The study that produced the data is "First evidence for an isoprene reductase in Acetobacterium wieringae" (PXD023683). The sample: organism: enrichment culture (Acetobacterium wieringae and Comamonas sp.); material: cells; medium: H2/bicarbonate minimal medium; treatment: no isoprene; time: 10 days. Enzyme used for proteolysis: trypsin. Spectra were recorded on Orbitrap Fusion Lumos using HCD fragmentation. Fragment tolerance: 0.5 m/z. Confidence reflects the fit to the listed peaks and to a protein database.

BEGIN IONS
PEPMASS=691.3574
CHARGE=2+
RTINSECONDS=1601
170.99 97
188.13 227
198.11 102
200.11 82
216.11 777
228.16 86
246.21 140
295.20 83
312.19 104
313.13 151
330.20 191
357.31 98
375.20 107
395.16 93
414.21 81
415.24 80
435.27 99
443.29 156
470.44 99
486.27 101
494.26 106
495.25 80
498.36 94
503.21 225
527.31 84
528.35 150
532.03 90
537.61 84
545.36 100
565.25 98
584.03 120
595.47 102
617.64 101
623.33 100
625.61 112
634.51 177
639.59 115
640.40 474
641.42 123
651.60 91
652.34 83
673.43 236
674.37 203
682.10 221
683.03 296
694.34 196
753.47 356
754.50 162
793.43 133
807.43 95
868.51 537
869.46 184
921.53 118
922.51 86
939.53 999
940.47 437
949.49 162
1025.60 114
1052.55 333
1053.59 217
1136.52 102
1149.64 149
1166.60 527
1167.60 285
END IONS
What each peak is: 246.21: y2+, 375.20: y3+, 503.21: y4+, 640.40: y5+, 753.47: y6+, 868.51: y7+, 939.53: y8+, 470.44: y8++, 1052.55: y9+, 1166.60: y10+, 584.03: y10++, 634.51: y11++, 216.11: b2+, 330.20: b3+, 443.29: b4+, 1136.52: b10+, 228.16: y2-H2O+, 623.33: y5-NH3+, 921.53: y8-H2O+, 1149.64: y10-NH3+, 198.11: b2-H2O+, 312.19: b3-H2O+, 313.13: b3-NH3+, 188.13: a2+, 486.27: a5+ or y4-NH3+, 641.42: y5+ iso1, 754.50: y6+ iso1, 869.46: y7+ iso1, 940.47: y8+ iso1, 1053.59: y9+ iso1, 1167.60: y10+ iso1
Ranked matches:
1. NTNLADIHQEVK | 0.99
Modifications: none
Chemical formula: C58H96N18O21
Precursor error: +0.4 ppm
Bond coverage: 10 of 11
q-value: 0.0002
Precursor neutral mass: 1380.700 Da